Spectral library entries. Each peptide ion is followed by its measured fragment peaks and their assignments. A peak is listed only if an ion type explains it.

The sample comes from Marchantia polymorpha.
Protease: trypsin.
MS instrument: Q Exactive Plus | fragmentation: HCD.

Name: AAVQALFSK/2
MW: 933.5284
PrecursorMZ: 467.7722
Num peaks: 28
101.071 18 imm Q
115.087 89 a2
120.081 57 imm F
129.102 48 y1-H2O
130.086 22 y1-NH3
143.081 80 b2
143.117 29 int(AV-CO)
147.113 43 y1
171.113 13 int(AV)
185.128 8 int(AL)
200.101 10 int(QA)
216.135 13 y2-H2O
228.133 39 int(VQ)
234.144 41 y2
235.107 9 int(FS)
242.149 24 b3
299.170 20 int(AVQ)
313.186 21 int(QAL)
338.194 17 y6-H2O++
347.198 8 y6++
381.212 57 y3
396.734 18 y7++
494.297 32 y4
565.333 100 y5
676.366 66 y6-NH3
693.392 84 y6
792.459 56 y7
863.497 10 y8
Chance of being right: 99%

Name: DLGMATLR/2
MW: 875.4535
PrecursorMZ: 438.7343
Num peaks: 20
104.053 2 imm M
158.092 1 y1-NH3
161.074 2 int(GM-CO)
175.119 8 y1
189.069 1 int(GM)
201.123 100 a2
229.118 17 b2
258.144 1 a3
271.177 2 y2-NH3
286.140 11 b3
361.152 1 int(GMAT)
372.223 2 y3-NH3
389.250 7 y3
442.277 1 y4-H2O
443.260 1 y4-NH3
460.287 23 y4
591.327 8 y5
630.339 1 y6-H2O
631.325 3 y6-NH3
648.348 68 y6
Chance of being right: 99%

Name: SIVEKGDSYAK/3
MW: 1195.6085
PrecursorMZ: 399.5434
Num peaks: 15
129.102 46 y1-H2O
130.086 15 y1-NH3
136.076 100 imm Y
147.113 29 y1
173.128 76 a2
183.112 6 b2-H2O
201.123 24 b2
376.184 7 y7-NH3++
381.213 7 y3
384.697 10 y7++
440.213 15 y8-H2O++
468.245 5 y4
498.753 15 y9++
640.292 17 y6
768.387 15 y7
Chance of being right: 99%

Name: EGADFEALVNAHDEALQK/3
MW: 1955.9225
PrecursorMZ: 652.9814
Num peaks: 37
101.071 35 imm Q
102.055 20 a1
120.081 100 imm F
129.102 37 y1-H2O
130.086 21 y1-NH3
147.113 37 y1
159.076 18 a2
169.060 22 b2-H2O
185.128 20 int(AL)
185.164 24 int(LV-CO)
187.071 39 b2
201.086 14 int(EA)
213.159 23 int(LV)
235.105 19 int(DF-CO)
240.097 19 b3-H2O
249.123 18 int(FE-CO)
258.145 21 y2-NH3
263.101 14 int(DF)
275.171 17 y2
277.118 38 int(FE)
348.154 17 int(FEA)
355.124 88 b4-H2O
392.143 14 int(DFE)
502.192 17 b5-H2O
513.253 43 y9++
562.787 52 y10++
619.329 40 y11++
654.848 78 y12++
703.359 17 y6
710.362 36 y13-H2O++
719.369 53 y13++
792.904 27 y14++
840.420 33 y7
850.410 23 y15++
911.460 19 y8
1025.498 50 y9
1124.568 26 y10
Chance of being right: 99%

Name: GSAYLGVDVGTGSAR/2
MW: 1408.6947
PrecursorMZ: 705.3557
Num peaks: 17
136.075 75 imm Y
175.118 12 y1
198.087 22 b3-H2O
216.098 15 b3
235.107 5 int(AY)
351.165 21 a4
361.151 6 b4-H2O
379.160 15 b4
390.206 5 y4
464.248 10 a5
492.245 6 b5
548.277 18 y6
647.344 22 y7
762.372 46 y8
861.443 15 y9
918.462 100 y10
1031.547 37 y11
Chance of being right: 99%

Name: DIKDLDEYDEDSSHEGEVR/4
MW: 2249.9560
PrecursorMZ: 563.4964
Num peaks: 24
102.055 11 imm E
110.071 8 imm H
136.076 100 imm Y
175.119 17 y1
201.123 35 a2
229.118 8 b2
245.076 6 int(DE)
251.102 25 int(YD-CO)
274.186 16 y2
279.096 11 int(YD)
363.679 10 y6++
450.711 9 y8++
460.254 12 y4
472.237 11 b4
508.224 17 y9++
572.744 13 y10++
585.320 7 b5
589.295 14 y5
630.258 32 y11++
700.348 7 b6
711.785 7 y12++
726.345 8 y6
813.374 7 y7
829.385 9 b7
Chance of being right: 99%